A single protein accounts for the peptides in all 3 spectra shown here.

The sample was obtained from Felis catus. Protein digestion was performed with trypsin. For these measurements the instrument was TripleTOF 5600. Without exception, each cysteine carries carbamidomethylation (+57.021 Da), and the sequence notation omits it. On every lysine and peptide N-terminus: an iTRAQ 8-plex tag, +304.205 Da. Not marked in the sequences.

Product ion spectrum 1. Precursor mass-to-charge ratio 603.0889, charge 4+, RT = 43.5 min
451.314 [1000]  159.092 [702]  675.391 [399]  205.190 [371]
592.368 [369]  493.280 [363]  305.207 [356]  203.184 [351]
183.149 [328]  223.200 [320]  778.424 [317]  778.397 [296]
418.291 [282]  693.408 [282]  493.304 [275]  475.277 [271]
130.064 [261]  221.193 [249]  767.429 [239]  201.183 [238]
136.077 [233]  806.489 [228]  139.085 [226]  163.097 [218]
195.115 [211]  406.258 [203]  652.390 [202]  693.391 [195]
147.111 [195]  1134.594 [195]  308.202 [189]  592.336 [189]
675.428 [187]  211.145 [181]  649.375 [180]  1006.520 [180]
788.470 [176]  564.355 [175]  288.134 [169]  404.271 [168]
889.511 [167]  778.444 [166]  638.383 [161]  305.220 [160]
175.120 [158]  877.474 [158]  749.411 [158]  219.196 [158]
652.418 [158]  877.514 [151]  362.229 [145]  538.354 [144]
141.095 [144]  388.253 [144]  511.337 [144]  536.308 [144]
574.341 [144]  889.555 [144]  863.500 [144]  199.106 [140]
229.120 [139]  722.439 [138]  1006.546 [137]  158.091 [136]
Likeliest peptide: TSVTLTWEPPLLDGGSK (prob. 99%)
Labelled peaks: 451.31 (y1), 159.09 (immonium W), 675.39 (b4-H2O), 592.37 (b3), 693.41 (b4), 475.28 (b2-H2O), 767.43 (y5), 806.49 (b5), 406.26 (b1), 652.39 (y4), 788.47 (b5-H2O), 564.36 (a3), 749.41 (y5-H2O), 538.35 (y2), 536.31 (int PPLLD), 574.34 (b3-H2O)

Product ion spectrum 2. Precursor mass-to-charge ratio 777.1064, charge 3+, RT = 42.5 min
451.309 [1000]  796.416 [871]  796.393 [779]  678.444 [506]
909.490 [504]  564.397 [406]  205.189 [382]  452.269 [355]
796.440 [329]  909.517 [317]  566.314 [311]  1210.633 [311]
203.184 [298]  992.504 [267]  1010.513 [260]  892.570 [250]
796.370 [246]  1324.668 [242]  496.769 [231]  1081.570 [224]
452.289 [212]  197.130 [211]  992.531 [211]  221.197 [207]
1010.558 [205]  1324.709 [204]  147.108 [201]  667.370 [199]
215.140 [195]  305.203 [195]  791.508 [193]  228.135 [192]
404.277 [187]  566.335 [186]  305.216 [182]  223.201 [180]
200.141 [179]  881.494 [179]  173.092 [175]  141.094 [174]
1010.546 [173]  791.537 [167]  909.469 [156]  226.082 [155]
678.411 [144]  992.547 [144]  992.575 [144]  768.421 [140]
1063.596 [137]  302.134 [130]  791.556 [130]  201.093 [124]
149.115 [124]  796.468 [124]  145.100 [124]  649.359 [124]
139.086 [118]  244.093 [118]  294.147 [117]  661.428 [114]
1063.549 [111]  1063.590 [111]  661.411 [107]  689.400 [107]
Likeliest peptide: FNTEITAENLTINLK (prob. 99%)
Labelled peaks: 796.42 (b4), 678.44 (y3), 909.49 (b5), 564.40 (y2), 566.31 (b2), 1210.63 (b8), 892.57 (y5), 1324.67 (b9), 1081.57 (b7), 452.29 (b1), 992.53 (b6-H2O), 667.37 (b3), 1010.55 (b6), 791.54 (y4), 768.42 (a4), 302.13 (int TAE), 649.36 (b3-H2O), 1063.59 (b7-H2O), 661.41 (y3-NH3)

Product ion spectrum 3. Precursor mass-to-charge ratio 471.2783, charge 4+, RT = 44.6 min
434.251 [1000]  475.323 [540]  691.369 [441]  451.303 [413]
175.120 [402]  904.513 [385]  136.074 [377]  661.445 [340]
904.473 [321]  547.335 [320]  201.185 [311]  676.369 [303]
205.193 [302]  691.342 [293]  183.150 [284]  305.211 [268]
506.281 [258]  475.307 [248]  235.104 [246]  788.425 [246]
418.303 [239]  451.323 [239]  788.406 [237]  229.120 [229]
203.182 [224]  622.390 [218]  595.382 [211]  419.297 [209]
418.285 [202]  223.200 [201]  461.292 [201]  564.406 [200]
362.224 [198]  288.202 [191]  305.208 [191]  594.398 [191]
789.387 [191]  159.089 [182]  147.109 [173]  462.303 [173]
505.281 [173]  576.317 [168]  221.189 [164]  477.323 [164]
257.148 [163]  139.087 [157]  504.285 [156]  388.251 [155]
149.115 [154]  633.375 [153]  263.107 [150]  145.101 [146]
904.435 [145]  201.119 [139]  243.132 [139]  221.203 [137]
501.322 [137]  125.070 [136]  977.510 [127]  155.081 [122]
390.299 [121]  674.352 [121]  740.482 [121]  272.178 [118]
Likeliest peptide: EIELDFAVPLK (prob. 99%)
Labelled peaks: 434.25 (b1), 661.45 (y3), 904.47 (b5), 547.34 (b2), 676.37 (b3), 305.21 (intact tag), 451.32 (y1), 564.41 (y2)

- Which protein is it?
  Titin (TTN, A0ABI8A553).